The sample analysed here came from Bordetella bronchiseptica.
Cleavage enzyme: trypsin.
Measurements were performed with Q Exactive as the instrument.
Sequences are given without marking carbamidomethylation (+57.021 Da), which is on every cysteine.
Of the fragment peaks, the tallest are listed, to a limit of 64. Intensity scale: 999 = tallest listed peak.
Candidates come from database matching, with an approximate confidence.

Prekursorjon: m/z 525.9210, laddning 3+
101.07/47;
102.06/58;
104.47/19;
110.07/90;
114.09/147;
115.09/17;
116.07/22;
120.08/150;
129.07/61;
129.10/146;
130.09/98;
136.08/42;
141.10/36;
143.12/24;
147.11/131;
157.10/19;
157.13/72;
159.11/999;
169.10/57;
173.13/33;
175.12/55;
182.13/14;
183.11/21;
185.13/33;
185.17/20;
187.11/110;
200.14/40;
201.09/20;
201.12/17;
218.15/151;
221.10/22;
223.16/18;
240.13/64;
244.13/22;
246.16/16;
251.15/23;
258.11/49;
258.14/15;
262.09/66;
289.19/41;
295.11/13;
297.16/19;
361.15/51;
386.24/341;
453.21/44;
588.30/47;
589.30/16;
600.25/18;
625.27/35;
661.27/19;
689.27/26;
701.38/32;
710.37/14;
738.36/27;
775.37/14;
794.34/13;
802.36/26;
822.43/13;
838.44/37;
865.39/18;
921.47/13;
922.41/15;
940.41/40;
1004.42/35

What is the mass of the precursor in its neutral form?
Result 1574.741 Da; calc: (m/z − 1.00728) × 3.

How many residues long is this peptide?
The peptide is 15 residues long.

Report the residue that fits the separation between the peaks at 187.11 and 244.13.
Difference 57.02, in line with glycine (G) (residue mass 57.02).

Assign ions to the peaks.
101.07 -> int. GA-CO, 102.06 -> Imm-E, 110.07 -> Imm-H, 120.08 -> Imm-F, 129.07 -> int. GA, 129.10 -> y1-H2O, 130.09 -> y1-NH3, 147.11 -> y1, 157.10 -> int. VG, 159.11 -> a2, 169.10 -> b2-H2O, 187.11 -> b2, 200.14 -> y2-H2O, 201.09 -> int. AE, 201.12 -> y2-NH3, 218.15 -> y2, 223.16 -> int. HI-CO, 240.13 -> int. PAA, 244.13 -> b3, 251.15 -> int. HI, 258.11 -> int. GAE, 289.19 -> y3, 295.11 -> int. FM(+15.99), 297.16 -> b4-H2O, 386.24 -> y4, 453.21 -> int. HISD, 588.30 -> y6, 701.38 -> y7, 838.44 -> y8, 921.47 -> y9-CH4SO

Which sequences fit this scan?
{"SVGAEFM(+15.99)HISDPAAK": 0.99}

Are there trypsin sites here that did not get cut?
Count: 0.

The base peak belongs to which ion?
That peak, m/z 159.11, is a2: the first 2 residues (SV), charge 1+, minus CO.

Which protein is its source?
oxoglutarate dehydrogenase (succinyl-transferring) (sucA, A0ABR4RIU2), residues 173 to 187.